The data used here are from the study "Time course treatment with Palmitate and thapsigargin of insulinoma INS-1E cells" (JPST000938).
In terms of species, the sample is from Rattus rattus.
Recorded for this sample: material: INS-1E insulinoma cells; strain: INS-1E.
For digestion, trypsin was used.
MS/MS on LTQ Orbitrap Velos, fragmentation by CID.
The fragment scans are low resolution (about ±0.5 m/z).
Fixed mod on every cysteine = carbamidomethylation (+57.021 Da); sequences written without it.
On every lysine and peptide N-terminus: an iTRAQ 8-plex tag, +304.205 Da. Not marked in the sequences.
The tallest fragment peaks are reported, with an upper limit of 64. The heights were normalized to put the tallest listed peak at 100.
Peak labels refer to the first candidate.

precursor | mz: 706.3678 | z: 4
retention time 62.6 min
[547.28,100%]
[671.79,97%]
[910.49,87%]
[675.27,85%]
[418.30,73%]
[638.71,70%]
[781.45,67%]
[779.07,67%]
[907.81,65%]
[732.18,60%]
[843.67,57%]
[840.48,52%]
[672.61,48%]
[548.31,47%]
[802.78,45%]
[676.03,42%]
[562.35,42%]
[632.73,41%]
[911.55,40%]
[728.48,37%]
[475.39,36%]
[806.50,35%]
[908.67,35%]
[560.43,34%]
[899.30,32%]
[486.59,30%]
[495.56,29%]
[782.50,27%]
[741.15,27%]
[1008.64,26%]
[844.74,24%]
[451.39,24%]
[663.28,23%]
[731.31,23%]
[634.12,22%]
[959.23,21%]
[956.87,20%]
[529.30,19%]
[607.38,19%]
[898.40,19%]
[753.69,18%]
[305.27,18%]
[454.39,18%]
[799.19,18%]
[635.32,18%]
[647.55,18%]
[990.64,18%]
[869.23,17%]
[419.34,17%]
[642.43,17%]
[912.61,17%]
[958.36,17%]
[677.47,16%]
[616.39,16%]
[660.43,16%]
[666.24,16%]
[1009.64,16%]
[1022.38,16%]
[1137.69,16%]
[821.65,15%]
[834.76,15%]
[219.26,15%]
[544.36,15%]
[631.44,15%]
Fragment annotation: 418.30 y(4), 547.28 y(5) +E, 781.45 y(7) +SF, 910.49 y(8) +E, 728.48 y(10)²⁺ +LK, 779.07 y(11)²⁺ +T, 843.67 y(12)²⁺ +E, 907.81 y(13)²⁺ +E, 475.39 b(2) +GL, 562.35 b(3) +S, 806.50 b(5) +ED, 1008.64 b(7) +TT, 1137.69 b(8) +E, 741.15 b(11)²⁺ +ETL, 529.30 y(5)-H2O, 544.36 b(3)-H2O, 990.64 b(7)-H2O, 419.34 y(4) 13C, 548.31 y(5) 13C, 782.50 y(7) 13C, 911.55 y(8) 13C, 1009.64 b(7) 13C
Candidate: GLSEDTTEETLKESFEGSVR (firm)
Modifications: only the fixed ones
Formula: C106[13C]14H196N30[15N]2O45
Calculated mass: 2821.4443 Da
Error: -0.8 ppm
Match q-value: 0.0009
Measured neutral mass: 2821.442 Da
Residues the ladder does not order: G1-L2, E4-D5, S14-F15, G17-R20